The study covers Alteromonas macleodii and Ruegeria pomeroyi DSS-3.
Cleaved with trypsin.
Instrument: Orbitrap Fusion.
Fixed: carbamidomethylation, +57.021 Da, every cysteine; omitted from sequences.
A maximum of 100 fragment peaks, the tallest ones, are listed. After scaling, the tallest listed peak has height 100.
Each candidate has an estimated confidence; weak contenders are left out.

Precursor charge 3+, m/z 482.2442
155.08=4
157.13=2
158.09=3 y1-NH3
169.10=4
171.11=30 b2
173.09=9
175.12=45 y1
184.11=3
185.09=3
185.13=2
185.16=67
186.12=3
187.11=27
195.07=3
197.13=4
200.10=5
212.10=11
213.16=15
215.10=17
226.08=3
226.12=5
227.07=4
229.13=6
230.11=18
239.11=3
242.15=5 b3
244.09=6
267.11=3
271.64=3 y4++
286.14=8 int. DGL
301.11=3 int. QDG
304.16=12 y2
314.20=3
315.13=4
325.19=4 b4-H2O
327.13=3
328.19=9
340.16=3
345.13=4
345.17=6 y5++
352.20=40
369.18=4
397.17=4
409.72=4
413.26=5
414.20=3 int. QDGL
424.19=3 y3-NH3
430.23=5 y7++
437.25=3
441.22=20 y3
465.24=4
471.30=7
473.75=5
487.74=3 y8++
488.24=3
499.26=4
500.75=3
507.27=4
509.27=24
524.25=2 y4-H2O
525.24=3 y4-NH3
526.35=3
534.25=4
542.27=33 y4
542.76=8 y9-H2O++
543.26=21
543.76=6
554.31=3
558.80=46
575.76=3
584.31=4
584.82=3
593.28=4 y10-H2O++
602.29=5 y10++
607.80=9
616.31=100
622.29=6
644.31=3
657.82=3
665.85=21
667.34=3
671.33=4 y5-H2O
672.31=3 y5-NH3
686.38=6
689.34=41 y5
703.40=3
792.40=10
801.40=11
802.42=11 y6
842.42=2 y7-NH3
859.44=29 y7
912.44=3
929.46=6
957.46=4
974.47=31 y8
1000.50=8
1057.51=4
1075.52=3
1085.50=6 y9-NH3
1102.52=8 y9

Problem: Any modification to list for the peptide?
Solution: No modification to report.

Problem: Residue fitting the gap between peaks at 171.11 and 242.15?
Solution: Observed difference: 71.04. Matching residue: alanine (A). Residue mass: 71.04.

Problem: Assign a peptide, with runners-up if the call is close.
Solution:
- LGATQDGLFTHER (0.99)
Another precursor seems to contribute: TAGLDAFNR, charge 2, m/z 482.75; its peaks: b2 173.09, b3 230.11, y4 507.27, y5 622.29, y7 792.40